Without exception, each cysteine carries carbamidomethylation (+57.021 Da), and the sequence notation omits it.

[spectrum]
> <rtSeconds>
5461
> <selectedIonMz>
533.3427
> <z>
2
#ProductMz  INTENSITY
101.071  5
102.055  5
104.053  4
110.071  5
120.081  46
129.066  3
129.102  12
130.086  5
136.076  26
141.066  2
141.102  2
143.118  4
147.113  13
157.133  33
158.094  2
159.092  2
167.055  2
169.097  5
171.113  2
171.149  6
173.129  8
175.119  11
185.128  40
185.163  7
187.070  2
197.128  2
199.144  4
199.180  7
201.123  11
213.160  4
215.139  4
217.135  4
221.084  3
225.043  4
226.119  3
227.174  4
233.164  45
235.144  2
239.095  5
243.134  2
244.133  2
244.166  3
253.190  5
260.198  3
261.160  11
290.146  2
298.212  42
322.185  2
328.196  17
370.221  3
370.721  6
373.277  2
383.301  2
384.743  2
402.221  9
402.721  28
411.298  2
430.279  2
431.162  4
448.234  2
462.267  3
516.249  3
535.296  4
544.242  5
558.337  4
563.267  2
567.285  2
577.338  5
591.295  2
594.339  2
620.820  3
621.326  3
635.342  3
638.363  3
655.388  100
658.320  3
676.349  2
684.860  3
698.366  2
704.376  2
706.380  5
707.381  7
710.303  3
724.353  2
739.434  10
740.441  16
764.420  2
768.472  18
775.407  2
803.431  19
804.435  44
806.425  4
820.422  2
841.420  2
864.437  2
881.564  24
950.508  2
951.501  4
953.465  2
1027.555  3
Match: AILLPQALAR
ID confidence: 99%
Close rivals: -
Matched intensity: 37%
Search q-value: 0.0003
Peak labels: 101.071 [imm(Q)], 157.133 [a2], 158.094 [y1-NH3], 175.119 [y1], 185.128 [b2], 298.212 [b3], 328.196 [y6 2+], 383.301 [a4], 384.743 [y7 2+], 411.298 [b4], 430.279 [y4], 558.337 [y5], 638.363 [y6-NH3], 655.388 [y6], 768.472 [y7], 881.564 [y8]
Apparently also in the isolation window: IFPAM[Oxidation]DILK (2+, m/z 532.30): 147.113 [y1], 260.198 [y2], 261.160 [b2], 635.342 [y5], 706.380 [y6], 803.431 [y7], 950.508 [y8]

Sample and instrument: The digesting enzyme was trypsin. Fragmentation was carried out by HCD, with Orbitrap Exploris 480 as the instrument.